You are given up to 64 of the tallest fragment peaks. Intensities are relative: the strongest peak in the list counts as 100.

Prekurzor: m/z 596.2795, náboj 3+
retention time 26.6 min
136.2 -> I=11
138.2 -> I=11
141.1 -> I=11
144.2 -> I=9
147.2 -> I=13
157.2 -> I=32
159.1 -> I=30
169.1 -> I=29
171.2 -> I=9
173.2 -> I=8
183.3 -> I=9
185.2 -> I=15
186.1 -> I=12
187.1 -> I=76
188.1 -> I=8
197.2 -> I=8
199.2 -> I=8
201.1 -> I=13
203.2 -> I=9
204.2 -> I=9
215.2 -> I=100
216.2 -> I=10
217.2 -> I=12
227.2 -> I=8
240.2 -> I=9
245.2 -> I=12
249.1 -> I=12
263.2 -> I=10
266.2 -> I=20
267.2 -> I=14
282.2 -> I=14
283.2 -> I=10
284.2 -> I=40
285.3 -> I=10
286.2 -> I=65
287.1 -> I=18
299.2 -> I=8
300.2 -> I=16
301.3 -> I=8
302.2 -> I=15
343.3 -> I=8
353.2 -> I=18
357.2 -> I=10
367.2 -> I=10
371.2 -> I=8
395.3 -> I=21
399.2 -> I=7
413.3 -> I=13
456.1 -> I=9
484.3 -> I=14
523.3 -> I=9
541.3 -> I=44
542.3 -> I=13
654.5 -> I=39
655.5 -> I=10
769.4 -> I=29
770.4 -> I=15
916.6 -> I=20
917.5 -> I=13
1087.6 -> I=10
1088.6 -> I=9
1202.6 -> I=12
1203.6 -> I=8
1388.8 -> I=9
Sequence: VDALGEDGNFDLGAEHK
Confidence: almost certain, 99%
Error: -0.2 ppm | Bonds covered: 13 of 16 | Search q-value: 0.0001 | From protein: Nucleolar protein 58 (413935, A0A7M7GVE0) | Protein positions: 372-388 | Neutral mass: 1785.817 Da | Residues whose order the peaks leave open: V1-D2, G5-E6, G8-N9
What each peak is:
147.2: y1
187.1: a2
197.2: b2-H2O
215.2: b2
266.2: y2-H2O
284.2: y2
286.2: b3
395.3: y3-H2O
399.2: b4
413.3: y3
484.3: y4
523.3: y5-H2O
541.3: y5
542.3: y5 13C
654.5: y6
655.5: y6 13C
769.4: y7
770.4: y7 13C
916.6: y8
917.5: y8 13C
1087.6: y10
1202.6: y11
1203.6: y11 13C
1388.8: y13

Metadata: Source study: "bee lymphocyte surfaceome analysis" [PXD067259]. The origin of the sample is Apis mellifera. Conditions of this sample: material: hemocytes; extract: cell-surface tryptic shaving peptides. Protease: trypsin. Spectra from Orbitrap Exploris 240, fragmentation method HCD. Fragment m/z values are accurate only to about 0.5.